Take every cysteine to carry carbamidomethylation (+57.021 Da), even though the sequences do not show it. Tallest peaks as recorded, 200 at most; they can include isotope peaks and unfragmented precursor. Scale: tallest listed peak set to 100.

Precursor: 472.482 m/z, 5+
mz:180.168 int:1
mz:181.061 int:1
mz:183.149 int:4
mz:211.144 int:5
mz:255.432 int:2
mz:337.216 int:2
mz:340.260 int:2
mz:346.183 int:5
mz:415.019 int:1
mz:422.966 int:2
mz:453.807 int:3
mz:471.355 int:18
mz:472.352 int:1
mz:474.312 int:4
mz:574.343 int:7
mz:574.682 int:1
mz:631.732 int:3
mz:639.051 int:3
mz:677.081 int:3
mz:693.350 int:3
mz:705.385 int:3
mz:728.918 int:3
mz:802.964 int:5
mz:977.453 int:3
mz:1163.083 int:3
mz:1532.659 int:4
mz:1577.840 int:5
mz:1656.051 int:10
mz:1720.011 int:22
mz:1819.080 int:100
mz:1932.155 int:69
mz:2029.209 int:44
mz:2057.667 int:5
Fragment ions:
346.183: y_3+
1720.011: y_14+
1819.080: y_15+
1932.155: y_16+
2029.209: y_17+
677.081: y_17+++
728.918: y_12-NH3++
183.149: int(LP-CO)
211.144: int(LP)
Call: ESLPLVVFLRNRLKYALNGR
P(correct): 0.90
Elemental formula: C108H180N32O27 | Calculated mass: 2357.3696 Da | Intensity explained: 73% | Cleavages seen: 5 of 19 | Precursor neutral mass: 2357.374 Da

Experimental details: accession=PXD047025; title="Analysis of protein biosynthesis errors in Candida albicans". The analysed material came from Candida albicans. Sample conditions: strain: T0; genotype: wild type; material: cells; medium: YPD; time: exponential phase (OD 1.0-1.5). Cleaved with trypsin. Instrument for these spectra: Q Exactive.